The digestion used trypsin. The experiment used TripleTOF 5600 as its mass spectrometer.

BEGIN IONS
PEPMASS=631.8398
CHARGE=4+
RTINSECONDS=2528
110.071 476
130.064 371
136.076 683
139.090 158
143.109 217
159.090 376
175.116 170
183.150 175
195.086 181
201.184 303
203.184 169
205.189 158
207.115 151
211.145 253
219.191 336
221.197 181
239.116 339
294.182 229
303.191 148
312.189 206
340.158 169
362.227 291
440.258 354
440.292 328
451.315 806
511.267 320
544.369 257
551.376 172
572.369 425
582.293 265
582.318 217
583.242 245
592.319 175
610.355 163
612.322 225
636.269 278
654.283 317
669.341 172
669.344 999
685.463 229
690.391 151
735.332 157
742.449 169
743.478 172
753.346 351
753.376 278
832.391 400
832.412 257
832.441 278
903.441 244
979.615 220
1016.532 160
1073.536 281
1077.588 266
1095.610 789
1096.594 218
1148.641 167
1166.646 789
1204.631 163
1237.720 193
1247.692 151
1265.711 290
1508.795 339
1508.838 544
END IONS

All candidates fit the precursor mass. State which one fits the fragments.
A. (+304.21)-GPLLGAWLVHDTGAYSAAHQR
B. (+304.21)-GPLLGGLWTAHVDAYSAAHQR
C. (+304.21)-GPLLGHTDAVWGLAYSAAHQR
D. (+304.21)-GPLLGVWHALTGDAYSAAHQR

Best fit: C
Matched b and y ions per candidate: 9 for A, 10 for B, 15 for C and 10 for D.

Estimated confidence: high
Peak labels: [(175.12, "y1"), (511.27, "y4"), (582.32, "y5"), (669.34, "y6"), (832.41, "y7"), (903.44, "y8"), (1016.53, "y9"), (1073.54, "y10"), (362.23, "b1"), (572.37, "b3"), (685.46, "b4"), (1095.61, "b8"), (1166.65, "b9"), (1265.71, "b10"), (1508.80, "b12"), (1077.59, "b8-18"), (1148.64, "b9-18"), (1247.69, "b10-18"), (544.37, "a3"), (1237.72, "a10"), (183.15, "internal PL-28"), (195.09, "internal GH"), (211.15, "internal PL"), (239.12, "internal HT"), (110.07, "imm(H)"), (136.08, "imm(Y)"), (159.09, "imm(W)")]